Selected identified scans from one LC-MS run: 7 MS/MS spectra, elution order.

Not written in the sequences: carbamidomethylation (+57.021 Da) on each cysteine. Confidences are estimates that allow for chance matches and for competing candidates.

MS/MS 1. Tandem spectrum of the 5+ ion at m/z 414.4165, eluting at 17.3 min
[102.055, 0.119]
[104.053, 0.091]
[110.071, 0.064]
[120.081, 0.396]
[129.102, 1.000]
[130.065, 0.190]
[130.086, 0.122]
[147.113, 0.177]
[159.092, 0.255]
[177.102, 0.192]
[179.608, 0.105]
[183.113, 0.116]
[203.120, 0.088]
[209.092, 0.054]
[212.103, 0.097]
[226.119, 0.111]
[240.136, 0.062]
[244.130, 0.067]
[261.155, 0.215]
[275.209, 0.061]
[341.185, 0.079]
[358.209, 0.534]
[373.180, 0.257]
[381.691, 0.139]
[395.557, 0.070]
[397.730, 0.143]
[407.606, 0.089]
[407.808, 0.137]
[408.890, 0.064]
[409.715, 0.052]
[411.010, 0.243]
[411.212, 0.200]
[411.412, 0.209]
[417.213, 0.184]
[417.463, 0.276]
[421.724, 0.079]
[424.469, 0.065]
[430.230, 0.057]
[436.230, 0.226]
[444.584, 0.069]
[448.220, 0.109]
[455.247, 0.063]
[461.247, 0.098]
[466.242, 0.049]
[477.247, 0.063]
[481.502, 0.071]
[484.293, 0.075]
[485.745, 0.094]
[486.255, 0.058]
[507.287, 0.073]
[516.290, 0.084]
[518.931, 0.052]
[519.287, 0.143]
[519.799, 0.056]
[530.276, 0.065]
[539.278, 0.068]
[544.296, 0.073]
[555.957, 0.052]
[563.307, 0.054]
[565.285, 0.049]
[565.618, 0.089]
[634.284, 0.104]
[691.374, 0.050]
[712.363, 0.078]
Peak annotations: 147.113 (y1 +K) | 261.155 (y2 +N) | 358.209 (y3 +P) | 179.608 (y3^2+) | 544.296 (y4 +W) | 539.278 (y8^2+) | 436.230 (y10^3+ +TK) | 381.691 (b6^2+) | 417.213 (b10^3+) | 129.102 (y1-H2O) | 130.086 (y1-NH3) | 244.130 (y2-NH3) | 341.185 (y3-NH3) | 466.242 (y7-NH3^2+) | 530.276 (y8-H2O^2+) | 373.180 (b3-NH3) | 411.010 (precursor-NH3^5+) | 102.055 (immonium E) | 120.081 (immonium F) | 159.092 (immonium W) | 411.212 (precursor-NH3^5+ iso1) | 411.412 (precursor-NH3^5+ iso2)
Peptide: KFNKEDTKEEKFWPNK
Reliability: 90%
Also possible: -

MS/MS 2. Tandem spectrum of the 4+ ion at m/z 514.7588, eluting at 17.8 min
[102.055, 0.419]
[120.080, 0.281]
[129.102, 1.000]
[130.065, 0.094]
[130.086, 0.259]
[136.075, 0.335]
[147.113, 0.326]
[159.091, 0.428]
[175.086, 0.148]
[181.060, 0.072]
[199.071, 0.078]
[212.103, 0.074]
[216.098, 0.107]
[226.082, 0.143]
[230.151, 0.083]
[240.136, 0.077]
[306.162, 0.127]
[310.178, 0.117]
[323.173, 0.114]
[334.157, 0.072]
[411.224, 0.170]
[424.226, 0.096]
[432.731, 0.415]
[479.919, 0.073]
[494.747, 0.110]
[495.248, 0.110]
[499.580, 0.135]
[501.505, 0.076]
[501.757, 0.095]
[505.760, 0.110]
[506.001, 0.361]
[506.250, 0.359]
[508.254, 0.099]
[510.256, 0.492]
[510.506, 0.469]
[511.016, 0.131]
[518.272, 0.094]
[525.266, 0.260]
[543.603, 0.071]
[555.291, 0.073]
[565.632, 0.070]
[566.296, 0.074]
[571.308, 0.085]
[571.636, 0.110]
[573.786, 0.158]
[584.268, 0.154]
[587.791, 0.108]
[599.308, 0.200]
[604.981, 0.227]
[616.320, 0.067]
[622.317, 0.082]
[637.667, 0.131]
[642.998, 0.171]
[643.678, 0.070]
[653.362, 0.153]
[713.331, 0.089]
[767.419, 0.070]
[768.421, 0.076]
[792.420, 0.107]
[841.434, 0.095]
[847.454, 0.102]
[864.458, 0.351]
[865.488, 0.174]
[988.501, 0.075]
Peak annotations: 147.113 (y1 +K) | 310.178 (y2 +Y) | 411.224 (y3 +T) | 525.266 (y4 +N) | 653.362 (y5 +K) | 864.458 (y7 +PN) | 432.731 (y7^2+) | 599.308 (y9^2+ +FW) | 604.981 (y14^3+) | 642.998 (y15^3+ +N) | 129.102 (y1-H2O) | 130.086 (y1-NH3) | 424.226 (y7-NH3^2+) | 226.082 (b2-H2O) | 584.268 (b5-H2O) | 494.747 (b8-H2O^2+) | 102.055 (a1) | 216.098 (a2) | 510.256 (precursor-H2O^4+) | 510.506 (precursor-NH3^4+) | 212.103 (int(PN)) | 230.151 (int(TK)) | 306.162 (int(FW-CO)) | 334.157 (int(FW)) | 555.291 (int(PNKNT)) | 120.080 (immonium F) | 136.075 (immonium Y) | 159.091 (immonium W) | 495.248 (b8-H2O^2+ iso1)
Peptide: ENTKEEKFWPNKNTYK
Reliability: 99%
Also possible: -

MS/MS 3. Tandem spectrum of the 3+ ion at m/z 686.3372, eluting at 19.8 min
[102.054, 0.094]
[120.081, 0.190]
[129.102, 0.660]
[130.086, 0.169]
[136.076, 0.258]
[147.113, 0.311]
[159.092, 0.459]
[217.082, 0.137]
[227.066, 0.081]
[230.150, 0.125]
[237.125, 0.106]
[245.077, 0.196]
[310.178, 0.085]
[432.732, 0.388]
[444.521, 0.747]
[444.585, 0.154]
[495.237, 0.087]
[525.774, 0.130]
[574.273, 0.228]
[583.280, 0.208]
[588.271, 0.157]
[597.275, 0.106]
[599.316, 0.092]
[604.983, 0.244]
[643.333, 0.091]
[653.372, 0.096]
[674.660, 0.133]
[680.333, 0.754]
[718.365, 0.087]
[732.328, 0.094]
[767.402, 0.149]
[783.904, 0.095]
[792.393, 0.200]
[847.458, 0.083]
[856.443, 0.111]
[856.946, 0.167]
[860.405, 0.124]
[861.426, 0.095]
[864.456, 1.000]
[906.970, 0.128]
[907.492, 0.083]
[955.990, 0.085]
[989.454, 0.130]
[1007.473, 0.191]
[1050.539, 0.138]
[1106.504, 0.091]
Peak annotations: 147.113 (y1 +K) | 310.178 (y2 +Y) | 653.372 (y5 +KNT) | 767.402 (y6 +N) | 864.456 (y7 +P) | 432.732 (y7^2+) | 1050.539 (y8 +W) | 525.774 (y8^2+) | 599.316 (y9^2+ +F) | 792.393 (y12^2+ +EEK) | 856.443 (y13^2+ +K) | 906.970 (y14^2+ +T) | 604.983 (y14^3+) | 245.077 (b2 +ED) | 860.405 (b7) | 1007.473 (b8 +F) | 597.275 (b9^2+ +W) | 129.102 (y1-H2O) | 130.086 (y1-NH3) | 227.066 (b2-H2O) | 989.454 (b8-H2O) | 495.237 (b8-H2O^2+) | 588.271 (b9-H2O^2+) | 102.054 (a1) | 217.082 (a2) | 680.333 (precursor-H2O^3+) | 230.150 (int(TK)) | 120.081 (immonium F) | 136.076 (immonium Y) | 159.092 (immonium W) | 856.946 (y13^2+ iso1)
Peptide: EDTKEEKFWPNKNTYK
Reliability: 99%
Also possible: -

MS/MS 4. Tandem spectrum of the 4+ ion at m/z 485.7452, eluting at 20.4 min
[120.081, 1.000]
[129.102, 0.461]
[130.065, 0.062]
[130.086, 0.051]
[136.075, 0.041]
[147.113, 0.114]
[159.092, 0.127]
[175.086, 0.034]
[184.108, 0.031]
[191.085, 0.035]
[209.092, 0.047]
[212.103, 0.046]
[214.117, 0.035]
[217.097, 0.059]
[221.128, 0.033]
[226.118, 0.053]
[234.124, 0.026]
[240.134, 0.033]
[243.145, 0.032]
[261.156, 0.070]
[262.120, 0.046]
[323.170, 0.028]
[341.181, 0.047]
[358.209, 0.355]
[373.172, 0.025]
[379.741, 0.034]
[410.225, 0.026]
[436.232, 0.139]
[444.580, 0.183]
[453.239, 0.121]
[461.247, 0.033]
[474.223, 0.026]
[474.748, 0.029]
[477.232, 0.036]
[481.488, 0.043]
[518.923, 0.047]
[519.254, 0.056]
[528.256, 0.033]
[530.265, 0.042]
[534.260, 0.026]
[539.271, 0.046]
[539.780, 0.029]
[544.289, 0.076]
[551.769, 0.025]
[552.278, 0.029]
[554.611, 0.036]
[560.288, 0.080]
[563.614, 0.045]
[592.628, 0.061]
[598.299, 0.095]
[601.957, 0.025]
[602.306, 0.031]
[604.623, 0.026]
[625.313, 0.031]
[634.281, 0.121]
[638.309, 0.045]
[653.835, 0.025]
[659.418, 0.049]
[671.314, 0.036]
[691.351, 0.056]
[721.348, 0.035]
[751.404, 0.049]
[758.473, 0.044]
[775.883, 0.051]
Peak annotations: 147.113 (y1 +K) | 261.156 (y2 +N) | 358.209 (y3 +P) | 544.289 (y4 +W) | 691.351 (y5 +F) | 410.225 (y6^2+ +K) | 474.748 (y7^2+ +E) | 539.271 (y8^2+ +E) | 653.835 (y10^2+ +TK) | 436.232 (y10^3+) | 775.883 (y12^2+ +ED) | 560.288 (y13^3+ +K) | 598.299 (y14^3+ +N) | 262.120 (b2 +FN) | 519.254 (b4 +KE) | 634.281 (b5 +D) | 625.313 (b10^2+) | 528.256 (b12^3+ +FW) | 129.102 (y1-H2O) | 130.086 (y1-NH3) | 243.145 (y2-H2O) | 341.181 (y3-NH3) | 530.265 (y8-H2O^2+) | 234.124 (a2) | 481.488 (precursor-NH3^4+) | 184.108 (int(PN-CO)) | 212.103 (int(PN)) | 373.172 (int(KED)) | 120.081 (immonium F) | 159.092 (immonium W)
Peptide: FNKEDTKEEKFWPNK
Reliability: 99%
Also possible: -

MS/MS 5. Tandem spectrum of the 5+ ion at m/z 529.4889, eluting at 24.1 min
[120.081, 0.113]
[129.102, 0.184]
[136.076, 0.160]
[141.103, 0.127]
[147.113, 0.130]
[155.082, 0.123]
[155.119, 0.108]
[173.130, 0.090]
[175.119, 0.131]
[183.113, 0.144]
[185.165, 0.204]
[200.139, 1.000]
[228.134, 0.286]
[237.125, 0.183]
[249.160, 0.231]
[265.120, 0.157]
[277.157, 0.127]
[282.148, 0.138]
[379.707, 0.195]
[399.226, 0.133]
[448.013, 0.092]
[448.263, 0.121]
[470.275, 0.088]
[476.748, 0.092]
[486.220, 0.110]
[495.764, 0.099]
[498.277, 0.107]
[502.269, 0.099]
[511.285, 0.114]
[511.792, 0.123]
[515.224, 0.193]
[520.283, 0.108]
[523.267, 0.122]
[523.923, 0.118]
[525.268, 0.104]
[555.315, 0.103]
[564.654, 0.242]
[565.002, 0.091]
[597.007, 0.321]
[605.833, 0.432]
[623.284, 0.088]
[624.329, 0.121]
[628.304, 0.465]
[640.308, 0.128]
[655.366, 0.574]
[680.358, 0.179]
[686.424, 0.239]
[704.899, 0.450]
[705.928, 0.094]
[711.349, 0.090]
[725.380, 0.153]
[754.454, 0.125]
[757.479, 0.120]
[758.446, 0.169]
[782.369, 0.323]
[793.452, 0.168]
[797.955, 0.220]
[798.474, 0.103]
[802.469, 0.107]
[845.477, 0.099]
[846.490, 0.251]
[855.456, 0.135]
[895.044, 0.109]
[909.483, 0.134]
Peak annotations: 147.113 (y1 +K) | 686.424 (y6) | 511.792 (y9^2+ +HQA) | 555.315 (y10^2+ +S) | 605.833 (y11^2+ +T) | 655.366 (y12^2+ +V) | 704.899 (y13^2+ +V) | 470.275 (y13^3+) | 797.955 (y15^2+ +SV) | 846.490 (y16^2+ +P) | 564.654 (y16^3+) | 597.007 (y17^3+ +P) | 228.134 (b2 +NI) | 476.748 (b8^2+) | 525.268 (b9^2+ +P) | 129.102 (y1-H2O) | 200.139 (a2) | 155.082 (int(PG)) | 282.148 (int(PPS)) | 515.224 (int(DRQD))
Peptide: NILDRQDPPSVVVTSHQAPGEKKK
Reliability: 90%
Also possible: -

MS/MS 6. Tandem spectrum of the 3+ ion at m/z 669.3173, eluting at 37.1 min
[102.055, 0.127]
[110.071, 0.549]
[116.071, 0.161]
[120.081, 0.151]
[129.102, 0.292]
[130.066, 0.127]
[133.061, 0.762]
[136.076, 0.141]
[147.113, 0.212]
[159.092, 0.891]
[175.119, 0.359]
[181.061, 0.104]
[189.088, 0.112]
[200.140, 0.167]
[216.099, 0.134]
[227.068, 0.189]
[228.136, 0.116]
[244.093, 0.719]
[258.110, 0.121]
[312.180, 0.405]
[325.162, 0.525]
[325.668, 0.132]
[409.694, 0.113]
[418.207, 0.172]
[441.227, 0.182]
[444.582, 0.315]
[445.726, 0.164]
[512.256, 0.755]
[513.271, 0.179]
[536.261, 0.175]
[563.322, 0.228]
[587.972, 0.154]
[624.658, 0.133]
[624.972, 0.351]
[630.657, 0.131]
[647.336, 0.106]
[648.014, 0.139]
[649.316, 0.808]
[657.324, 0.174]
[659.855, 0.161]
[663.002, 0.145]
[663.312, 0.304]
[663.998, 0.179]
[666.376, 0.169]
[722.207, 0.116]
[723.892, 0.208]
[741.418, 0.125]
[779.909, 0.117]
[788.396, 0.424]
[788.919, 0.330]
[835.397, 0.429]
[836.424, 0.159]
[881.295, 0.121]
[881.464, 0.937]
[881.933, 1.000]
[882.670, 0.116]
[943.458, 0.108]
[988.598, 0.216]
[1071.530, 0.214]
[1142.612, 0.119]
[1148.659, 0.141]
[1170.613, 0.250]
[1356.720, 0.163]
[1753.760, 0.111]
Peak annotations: 175.119 (y1 +R) | 312.180 (y2 +H) | 441.227 (y3 +E) | 512.256 (y4 +A) | 649.316 (y5 +H) | 325.162 (y5^2+) | 835.397 (y6 +W) | 418.207 (y6^2+) | 788.396 (y12^2+) | 244.093 (b2 +DQ) | 409.694 (y6-NH3^2+) | 227.068 (b2-NH3) | 216.099 (a2) | 663.312 (precursor-NH3^3+) | 200.140 (int(QV-CO)) | 228.136 (int(QV)) | 102.055 (immonium E) | 110.071 (immonium H) | 159.092 (immonium W)
Peptide: DQWEDRIQVWHAEHR at M+1
Reliability: 90%
Also possible: -

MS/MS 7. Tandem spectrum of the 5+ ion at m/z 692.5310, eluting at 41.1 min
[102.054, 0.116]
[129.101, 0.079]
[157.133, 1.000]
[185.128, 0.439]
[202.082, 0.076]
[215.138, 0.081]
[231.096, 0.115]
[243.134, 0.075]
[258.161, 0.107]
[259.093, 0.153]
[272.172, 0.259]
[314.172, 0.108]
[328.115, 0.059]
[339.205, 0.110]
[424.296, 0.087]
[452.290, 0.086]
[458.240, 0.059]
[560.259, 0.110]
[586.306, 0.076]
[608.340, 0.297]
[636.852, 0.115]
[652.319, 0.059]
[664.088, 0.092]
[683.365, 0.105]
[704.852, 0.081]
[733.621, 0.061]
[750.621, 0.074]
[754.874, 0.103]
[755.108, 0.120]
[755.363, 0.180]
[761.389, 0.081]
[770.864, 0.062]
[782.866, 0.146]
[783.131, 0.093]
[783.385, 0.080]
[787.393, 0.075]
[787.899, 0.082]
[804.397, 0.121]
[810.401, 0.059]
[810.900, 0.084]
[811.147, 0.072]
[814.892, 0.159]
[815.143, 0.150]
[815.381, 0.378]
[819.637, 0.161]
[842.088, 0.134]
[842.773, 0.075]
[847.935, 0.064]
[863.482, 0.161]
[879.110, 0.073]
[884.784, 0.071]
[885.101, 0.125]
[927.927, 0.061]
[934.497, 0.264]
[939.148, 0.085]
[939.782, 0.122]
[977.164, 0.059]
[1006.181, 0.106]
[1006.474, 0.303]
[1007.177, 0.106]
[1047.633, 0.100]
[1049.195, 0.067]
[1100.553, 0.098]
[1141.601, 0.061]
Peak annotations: 272.172 (y2 +PR) | 458.240 (y4 +GE) | 586.306 (y5 +Q) | 810.401 (y7 +SH) | 560.259 (y10^2+ +HGN(deam)) | 927.927 (y15^2+) | 884.784 (y22^3+) | 185.128 (b2 +AL) | 314.172 (b3 +E) | 157.133 (a2)
Peptide: ALEESNYELEGKIKEWYEKHGN(deam)SHQGEPR
Reliability: 85%
Also possible: -

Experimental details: The sample is from Homo sapiens. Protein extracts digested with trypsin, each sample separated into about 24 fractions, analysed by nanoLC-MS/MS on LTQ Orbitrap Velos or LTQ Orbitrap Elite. The peptides result from digestion with trypsin. Acquired with HCD fragmentation.